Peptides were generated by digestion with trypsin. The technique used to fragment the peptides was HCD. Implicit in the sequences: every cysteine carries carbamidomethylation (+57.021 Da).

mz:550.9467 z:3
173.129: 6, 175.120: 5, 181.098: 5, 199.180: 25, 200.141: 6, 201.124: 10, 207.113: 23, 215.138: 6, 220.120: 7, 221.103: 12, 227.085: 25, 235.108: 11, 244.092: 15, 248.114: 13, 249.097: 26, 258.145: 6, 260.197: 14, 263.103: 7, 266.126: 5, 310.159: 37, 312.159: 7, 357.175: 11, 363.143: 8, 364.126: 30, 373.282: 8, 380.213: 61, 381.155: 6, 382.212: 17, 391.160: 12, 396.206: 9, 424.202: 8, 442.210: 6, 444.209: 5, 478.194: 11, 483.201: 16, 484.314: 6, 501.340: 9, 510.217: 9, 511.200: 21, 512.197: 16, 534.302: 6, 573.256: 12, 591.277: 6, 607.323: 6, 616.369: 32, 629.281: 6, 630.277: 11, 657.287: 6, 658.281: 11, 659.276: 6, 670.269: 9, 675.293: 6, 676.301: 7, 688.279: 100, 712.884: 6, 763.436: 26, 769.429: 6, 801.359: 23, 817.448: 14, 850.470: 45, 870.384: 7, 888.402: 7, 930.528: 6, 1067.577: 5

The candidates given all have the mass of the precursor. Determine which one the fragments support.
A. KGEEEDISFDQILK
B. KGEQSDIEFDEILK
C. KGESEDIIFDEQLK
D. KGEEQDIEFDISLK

KGEEEDISFDQILK, candidate A.

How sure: 0.99
Peak annotations: 260.20 y2; 357.18 internal DQI; 373.28 y3; 391.16 internal FDQ; 444.21 b4; 478.19 internal SFDQ; 484.31 y4-NH3; 501.34 y4; 573.26 b5; 616.37 y5; 670.27 b6-H2O; 688.28 b6; 763.44 y6; 801.36 b7; 850.47 y7; 870.38 b8-H2O; 888.40 b8